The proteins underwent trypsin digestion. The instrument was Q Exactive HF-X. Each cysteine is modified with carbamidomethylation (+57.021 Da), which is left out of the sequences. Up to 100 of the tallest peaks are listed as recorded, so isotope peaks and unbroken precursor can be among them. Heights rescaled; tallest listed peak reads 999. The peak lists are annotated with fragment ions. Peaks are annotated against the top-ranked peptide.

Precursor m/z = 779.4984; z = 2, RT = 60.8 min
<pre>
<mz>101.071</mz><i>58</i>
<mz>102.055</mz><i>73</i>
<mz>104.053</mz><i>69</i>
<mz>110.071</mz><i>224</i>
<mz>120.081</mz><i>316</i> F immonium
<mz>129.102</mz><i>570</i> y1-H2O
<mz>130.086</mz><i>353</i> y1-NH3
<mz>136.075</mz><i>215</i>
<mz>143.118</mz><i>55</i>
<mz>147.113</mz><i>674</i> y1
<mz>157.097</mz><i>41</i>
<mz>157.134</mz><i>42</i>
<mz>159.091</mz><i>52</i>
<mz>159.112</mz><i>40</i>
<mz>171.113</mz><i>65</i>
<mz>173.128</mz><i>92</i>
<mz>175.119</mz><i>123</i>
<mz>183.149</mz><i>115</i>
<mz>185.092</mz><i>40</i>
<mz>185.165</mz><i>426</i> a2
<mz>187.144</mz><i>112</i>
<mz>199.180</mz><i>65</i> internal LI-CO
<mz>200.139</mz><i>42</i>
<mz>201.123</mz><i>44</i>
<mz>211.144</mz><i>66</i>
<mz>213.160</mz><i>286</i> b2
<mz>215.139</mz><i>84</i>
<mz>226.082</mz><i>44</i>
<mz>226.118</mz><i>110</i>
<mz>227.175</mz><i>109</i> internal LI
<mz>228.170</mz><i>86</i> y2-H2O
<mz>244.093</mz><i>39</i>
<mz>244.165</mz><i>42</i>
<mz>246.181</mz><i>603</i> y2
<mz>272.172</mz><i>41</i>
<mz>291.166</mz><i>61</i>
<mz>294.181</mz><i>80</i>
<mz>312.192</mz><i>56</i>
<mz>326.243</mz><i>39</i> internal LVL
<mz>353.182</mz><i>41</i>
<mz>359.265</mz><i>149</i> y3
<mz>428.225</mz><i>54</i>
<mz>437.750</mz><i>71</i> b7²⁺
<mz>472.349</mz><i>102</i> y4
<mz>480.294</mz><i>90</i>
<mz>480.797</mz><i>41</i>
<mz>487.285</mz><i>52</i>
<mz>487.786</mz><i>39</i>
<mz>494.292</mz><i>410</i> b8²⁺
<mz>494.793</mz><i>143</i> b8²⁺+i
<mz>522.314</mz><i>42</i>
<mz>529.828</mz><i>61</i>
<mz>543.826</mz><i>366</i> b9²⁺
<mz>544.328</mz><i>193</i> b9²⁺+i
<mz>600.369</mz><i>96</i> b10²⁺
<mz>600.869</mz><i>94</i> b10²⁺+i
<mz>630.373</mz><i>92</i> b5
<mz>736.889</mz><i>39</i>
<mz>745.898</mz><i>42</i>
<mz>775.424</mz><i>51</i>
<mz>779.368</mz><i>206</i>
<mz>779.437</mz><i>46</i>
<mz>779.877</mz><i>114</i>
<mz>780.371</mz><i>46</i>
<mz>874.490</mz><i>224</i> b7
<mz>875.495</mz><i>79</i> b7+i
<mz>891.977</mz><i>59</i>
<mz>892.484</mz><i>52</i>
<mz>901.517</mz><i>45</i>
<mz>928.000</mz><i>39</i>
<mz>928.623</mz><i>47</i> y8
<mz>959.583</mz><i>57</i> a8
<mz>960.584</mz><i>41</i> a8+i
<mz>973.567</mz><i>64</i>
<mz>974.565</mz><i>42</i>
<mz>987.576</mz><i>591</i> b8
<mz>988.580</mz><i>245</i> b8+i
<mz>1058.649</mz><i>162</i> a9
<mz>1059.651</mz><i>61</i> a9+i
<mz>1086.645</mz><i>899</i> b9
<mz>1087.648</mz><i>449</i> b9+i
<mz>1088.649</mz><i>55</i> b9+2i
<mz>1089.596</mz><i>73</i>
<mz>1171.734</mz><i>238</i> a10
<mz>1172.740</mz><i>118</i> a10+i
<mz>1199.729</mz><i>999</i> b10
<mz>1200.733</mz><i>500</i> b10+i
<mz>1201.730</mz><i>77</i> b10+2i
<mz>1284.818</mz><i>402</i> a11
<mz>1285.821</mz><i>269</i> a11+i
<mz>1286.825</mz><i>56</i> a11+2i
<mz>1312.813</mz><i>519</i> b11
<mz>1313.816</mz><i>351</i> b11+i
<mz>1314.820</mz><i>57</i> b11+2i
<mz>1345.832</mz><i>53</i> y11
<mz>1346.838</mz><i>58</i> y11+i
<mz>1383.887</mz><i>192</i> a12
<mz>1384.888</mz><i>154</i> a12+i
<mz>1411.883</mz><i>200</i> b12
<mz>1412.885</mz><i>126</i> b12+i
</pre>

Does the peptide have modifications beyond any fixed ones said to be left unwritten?
No, nothing to report.

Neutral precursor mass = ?
1556.982 Da, from (m/z − 1.00728) × 2.

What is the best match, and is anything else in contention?
IVFNRPFLVLIVK (almost certain)

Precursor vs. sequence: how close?
Calculated m/z: 779.4976; error: +1.0 ppm.

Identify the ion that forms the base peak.
That's b10 at m/z 1199.729, in other words the first 10 residues (IVFNRPFLVL), charge 1+.

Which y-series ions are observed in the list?
y1, y2, y3, y4, y8 and y11.